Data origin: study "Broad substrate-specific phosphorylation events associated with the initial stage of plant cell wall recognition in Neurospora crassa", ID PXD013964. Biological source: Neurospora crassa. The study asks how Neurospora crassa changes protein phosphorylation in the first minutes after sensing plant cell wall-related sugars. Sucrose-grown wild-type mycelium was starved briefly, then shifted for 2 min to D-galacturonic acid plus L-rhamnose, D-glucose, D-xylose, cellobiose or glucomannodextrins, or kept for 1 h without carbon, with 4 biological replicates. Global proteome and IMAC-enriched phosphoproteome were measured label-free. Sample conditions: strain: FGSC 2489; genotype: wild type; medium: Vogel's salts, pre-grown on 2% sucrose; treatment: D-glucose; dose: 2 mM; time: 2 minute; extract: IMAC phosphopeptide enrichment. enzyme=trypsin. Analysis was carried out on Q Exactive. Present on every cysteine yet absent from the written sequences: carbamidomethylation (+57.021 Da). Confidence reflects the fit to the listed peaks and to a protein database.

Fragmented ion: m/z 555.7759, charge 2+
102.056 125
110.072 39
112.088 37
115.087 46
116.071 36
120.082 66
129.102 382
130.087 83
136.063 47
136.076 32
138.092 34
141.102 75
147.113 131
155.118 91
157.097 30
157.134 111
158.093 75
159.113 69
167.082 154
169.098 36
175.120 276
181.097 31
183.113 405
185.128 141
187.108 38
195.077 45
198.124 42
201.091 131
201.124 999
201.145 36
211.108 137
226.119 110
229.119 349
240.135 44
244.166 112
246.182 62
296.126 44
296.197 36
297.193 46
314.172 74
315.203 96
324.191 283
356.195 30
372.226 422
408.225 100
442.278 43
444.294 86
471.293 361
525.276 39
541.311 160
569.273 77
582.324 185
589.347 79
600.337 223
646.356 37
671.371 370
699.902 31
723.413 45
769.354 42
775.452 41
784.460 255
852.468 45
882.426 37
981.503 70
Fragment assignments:
y1	147.113
y2	246.182
y5	569.273
y7	769.354
y8	882.426
y9	981.503
b2	229.119
y1-H2O	129.102
y1-NH3	130.087
y3-H3PO4	315.203
y4-H3PO4	372.226
y5-H3PO4	471.293
y6-H3PO4	600.337
y7-H3PO4	671.371
y8-H3PO4	784.460
b2-H2O	211.108
b3-H2O	324.191
a1	102.056
a2	201.124
VG internal	157.097
LA-CO internal	157.134
LA internal	185.128
LAE internal	314.172
Ranking:
* EVLAEVGS[Phospho]VK (99%)
Mass error: +0.3 ppm
Matched intensity: 61%
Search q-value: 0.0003
Protein: Small ribosomal subunit protein uS7 (rps-5, Q7RVI1)
Species: Neurospora crassa
Neutral mass: 1109.537 Da